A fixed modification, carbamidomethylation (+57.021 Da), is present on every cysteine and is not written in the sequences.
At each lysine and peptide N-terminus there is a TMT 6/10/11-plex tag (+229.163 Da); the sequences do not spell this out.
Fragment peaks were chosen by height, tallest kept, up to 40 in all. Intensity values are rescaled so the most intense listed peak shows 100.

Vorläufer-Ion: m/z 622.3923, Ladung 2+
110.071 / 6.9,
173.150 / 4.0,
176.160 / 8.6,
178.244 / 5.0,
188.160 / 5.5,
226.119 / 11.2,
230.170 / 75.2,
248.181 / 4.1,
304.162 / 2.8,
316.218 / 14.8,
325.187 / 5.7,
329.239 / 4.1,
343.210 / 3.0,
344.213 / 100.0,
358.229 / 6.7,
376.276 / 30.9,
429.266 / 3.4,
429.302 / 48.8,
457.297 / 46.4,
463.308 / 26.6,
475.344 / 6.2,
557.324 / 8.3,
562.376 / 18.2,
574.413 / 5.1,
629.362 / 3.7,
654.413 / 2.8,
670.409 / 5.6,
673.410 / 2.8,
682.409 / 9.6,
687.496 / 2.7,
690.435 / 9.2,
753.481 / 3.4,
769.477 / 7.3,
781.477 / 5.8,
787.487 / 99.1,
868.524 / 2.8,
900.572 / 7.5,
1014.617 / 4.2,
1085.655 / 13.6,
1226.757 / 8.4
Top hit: NLPQVSK
P(correct): 50%
Other contenders: NIPQVSK (prob. 50%)
Peak annotations, taking the likeliest candidate:
110.071 / 6.9 ?,
173.150 / 4.0 ?,
176.160 / 8.6 ?,
178.244 / 5.0 ?,
188.160 / 5.5 ?,
226.119 / 11.2 PQ internal,
230.170 / 75.2 cleaved tag,
248.181 / 4.1 ?,
304.162 / 2.8 ?,
316.218 / 14.8 a1,
325.187 / 5.7 PQV internal,
329.239 / 4.1 ?,
343.210 / 3.0 ?,
344.213 / 100.0 b1,
358.229 / 6.7 ?,
376.276 / 30.9 y1,
429.266 / 3.4 ?,
429.302 / 48.8 a2,
457.297 / 46.4 b2,
463.308 / 26.6 y2,
475.344 / 6.2 ?,
557.324 / 8.3 ?,
562.376 / 18.2 y3,
574.413 / 5.1 ?,
629.362 / 3.7 ?,
654.413 / 2.8 a4,
670.409 / 5.6 ?,
673.410 / 2.8 y4-NH3,
682.409 / 9.6 b4,
687.496 / 2.7 ?,
690.435 / 9.2 y4,
753.481 / 3.4 a5,
769.477 / 7.3 y5-H2O,
781.477 / 5.8 b5,
787.487 / 99.1 y5,
868.524 / 2.8 ?,
900.572 / 7.5 y6,
1014.617 / 4.2 ?,
1085.655 / 13.6 ?,
1226.757 / 8.4 ?

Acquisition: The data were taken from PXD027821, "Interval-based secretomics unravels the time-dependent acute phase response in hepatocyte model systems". Source species: Homo sapiens. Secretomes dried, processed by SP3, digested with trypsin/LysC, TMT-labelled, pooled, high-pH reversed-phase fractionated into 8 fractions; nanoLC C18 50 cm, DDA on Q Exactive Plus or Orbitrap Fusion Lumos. The sample: material: secretome (cell culture supernatant). Peptides were generated by digestion with trypsin.